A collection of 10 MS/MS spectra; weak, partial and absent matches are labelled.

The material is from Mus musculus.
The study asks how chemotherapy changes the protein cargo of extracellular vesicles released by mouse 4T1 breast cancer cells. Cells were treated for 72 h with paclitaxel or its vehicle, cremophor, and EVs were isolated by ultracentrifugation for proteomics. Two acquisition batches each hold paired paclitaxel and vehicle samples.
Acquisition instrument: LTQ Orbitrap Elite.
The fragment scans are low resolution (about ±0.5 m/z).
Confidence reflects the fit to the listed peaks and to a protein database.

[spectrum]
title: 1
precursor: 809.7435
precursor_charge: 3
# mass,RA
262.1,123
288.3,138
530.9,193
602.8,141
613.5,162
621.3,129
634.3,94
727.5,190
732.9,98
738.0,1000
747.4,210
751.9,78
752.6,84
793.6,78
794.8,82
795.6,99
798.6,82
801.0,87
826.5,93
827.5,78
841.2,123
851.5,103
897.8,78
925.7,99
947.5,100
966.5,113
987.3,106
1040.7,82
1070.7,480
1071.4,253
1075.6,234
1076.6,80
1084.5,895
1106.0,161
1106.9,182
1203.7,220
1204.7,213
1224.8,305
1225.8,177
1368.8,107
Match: [Ammonia-loss]-C[Carbamidomethyl]SEHHISIQKPSDVVNPLDLR
How sure: confident, 99%
Alternative assignments: -
Modifications: ammonia loss on the N-terminus and carbamidomethylation on C1
Share of listed intensity explained: 42%
Protein's organism: Mus musculus
Annotation: 288.3 y2, 613.5 y5, 634.3 b5, 727.5 y6, 747.4 b6, 751.9 b13++, 826.5 y7, 841.2 y15++, 897.8 y16++, 925.7 y8, 947.5 b8, 966.5 y17++, 1040.7 y9, 1070.7 b19++, 1075.6 b9, 1076.6 b9 isotope, 1203.7 b10, 1224.8 y11, 1225.8 y11 isotope

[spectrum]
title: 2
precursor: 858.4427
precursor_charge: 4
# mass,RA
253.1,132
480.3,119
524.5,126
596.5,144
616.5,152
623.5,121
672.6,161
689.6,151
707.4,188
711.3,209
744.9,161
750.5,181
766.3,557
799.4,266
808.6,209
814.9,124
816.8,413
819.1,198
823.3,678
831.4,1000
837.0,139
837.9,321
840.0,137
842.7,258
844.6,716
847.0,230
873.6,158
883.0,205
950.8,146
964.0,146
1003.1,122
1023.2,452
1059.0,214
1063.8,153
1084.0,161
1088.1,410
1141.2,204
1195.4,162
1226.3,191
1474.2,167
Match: unknown

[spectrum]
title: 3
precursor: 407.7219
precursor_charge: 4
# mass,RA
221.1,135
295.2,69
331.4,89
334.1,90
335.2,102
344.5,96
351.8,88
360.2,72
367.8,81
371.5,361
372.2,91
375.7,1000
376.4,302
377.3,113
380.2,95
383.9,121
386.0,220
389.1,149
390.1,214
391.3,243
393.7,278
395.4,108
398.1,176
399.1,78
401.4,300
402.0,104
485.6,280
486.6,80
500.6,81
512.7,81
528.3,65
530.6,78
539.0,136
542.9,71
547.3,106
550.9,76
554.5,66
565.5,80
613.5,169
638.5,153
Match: none found

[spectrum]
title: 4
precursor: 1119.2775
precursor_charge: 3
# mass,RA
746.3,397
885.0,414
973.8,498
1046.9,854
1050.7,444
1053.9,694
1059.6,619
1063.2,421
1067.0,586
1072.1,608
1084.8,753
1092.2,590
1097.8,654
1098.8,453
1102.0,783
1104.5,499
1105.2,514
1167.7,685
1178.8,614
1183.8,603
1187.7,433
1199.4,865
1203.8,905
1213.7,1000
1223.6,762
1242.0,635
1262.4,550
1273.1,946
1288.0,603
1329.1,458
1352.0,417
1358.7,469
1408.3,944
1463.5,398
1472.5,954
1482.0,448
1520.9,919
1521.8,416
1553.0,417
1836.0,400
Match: not identified

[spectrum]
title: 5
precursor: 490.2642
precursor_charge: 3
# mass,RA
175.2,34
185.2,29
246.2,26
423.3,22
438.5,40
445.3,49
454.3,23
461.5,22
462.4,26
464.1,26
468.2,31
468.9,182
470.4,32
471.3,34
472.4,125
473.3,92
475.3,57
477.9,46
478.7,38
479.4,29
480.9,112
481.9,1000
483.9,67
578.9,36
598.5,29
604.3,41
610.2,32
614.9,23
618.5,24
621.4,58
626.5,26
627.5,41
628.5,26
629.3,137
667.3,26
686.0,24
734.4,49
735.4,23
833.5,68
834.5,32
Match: unknown

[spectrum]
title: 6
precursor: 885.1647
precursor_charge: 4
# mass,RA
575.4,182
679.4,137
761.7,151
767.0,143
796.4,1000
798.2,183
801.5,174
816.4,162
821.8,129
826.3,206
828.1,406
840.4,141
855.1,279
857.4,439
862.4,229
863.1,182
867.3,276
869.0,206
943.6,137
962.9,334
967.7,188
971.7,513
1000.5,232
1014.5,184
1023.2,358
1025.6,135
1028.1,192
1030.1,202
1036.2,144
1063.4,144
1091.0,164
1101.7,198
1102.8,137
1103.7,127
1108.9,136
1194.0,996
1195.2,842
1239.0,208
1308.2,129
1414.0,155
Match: no reliable match

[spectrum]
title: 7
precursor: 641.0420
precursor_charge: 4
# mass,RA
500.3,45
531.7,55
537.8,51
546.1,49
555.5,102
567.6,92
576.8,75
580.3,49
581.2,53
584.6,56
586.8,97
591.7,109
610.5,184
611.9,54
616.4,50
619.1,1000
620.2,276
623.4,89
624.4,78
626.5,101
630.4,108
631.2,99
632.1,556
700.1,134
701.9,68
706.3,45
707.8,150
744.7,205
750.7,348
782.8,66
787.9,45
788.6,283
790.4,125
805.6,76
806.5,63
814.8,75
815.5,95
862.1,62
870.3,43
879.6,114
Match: no peptide assigned

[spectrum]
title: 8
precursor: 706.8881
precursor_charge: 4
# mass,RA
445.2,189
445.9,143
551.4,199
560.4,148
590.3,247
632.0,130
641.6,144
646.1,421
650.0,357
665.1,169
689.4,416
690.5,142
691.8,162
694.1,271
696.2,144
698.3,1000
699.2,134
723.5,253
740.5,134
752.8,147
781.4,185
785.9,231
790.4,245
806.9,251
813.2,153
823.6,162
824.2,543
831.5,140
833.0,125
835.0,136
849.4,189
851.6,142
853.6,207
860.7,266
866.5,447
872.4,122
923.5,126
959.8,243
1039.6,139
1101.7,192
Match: unidentified

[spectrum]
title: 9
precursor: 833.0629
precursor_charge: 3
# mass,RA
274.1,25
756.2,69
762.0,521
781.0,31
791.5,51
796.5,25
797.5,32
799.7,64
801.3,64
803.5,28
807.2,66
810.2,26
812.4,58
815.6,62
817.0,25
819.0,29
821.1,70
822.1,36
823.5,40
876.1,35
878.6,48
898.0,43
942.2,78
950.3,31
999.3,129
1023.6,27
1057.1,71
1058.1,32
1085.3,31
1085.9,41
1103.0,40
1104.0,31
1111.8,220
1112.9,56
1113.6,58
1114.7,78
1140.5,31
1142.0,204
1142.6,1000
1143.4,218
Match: no confident match

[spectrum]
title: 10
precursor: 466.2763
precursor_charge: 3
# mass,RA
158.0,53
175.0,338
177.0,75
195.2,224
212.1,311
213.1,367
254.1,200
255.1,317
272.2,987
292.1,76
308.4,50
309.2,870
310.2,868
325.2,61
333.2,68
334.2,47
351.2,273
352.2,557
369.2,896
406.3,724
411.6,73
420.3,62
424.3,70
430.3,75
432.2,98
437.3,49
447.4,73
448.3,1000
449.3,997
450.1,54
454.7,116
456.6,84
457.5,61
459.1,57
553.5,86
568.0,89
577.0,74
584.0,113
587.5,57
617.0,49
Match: no peptide assigned